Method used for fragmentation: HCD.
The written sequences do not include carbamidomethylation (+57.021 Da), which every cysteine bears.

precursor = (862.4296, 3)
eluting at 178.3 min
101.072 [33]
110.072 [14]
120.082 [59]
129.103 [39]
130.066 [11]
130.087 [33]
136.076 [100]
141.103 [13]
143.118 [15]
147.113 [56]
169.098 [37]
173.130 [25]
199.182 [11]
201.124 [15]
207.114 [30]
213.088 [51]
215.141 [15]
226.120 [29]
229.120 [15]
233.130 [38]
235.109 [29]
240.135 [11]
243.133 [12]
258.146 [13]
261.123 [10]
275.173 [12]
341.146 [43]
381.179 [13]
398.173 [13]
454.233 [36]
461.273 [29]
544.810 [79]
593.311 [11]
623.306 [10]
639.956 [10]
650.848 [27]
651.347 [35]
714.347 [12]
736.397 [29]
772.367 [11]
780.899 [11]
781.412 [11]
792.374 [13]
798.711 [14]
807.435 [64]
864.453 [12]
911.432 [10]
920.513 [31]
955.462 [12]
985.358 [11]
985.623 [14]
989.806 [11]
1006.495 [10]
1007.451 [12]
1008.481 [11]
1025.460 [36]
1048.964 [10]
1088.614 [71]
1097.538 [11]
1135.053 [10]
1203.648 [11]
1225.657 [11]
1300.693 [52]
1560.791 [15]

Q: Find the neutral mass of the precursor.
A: Take the m/z, subtract 1.00728, multiply what remains by 3, and you get 2584.267 Da.

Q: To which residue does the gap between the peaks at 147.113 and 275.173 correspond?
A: The match is glutamine (Q): gap 128.060, residue mass 128.059.

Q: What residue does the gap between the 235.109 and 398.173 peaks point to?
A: Here the gap is 163.064, a match for tyrosine (Y) with its residue mass of 163.063.

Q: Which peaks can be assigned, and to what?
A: 147.113 = y1 +K, 275.173 = y2 +Q, 461.273 = y4 +SV, 736.397 = y6 +QF, 807.435 = y7 +A, 920.513 = y8 +I, 1088.614 = y10 +PA, 544.810 = y10++, 1203.648 = y11 +D, 1300.693 = y12 +P, 650.848 = y12++, 1560.791 = y14 +PY, 780.899 = y14++, 235.109 = b2 +AY, 398.173 = b3 +Y, 1025.460 = b9, 129.103 = y1-H2O, 130.087 = y1-NH3, 258.146 = y2-NH3, 593.311 = y11-H2O++, 1007.451 = b9-H2O, 207.114 = a2, 141.103 = internal-PA-CO, 169.098 = internal-PA, 201.124 = internal-DL-CO, 213.088 = internal-PD, 226.120 = internal-PQ, 229.120 = internal-DL, 233.130 = internal-PY-CO, 261.123 = internal-PY, 341.146 = internal-PQD, 381.179 = internal-PDPA, 454.233 = internal-PQDL, 714.347 = internal-PQDLPY, 101.072 = Q immonium, 120.082 = F immonium, 136.076 = Y immonium, 651.347 = y12++ iso1

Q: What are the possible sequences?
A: AYYSSPQDLPYPDPAIAQFSVQK
Confidence: secure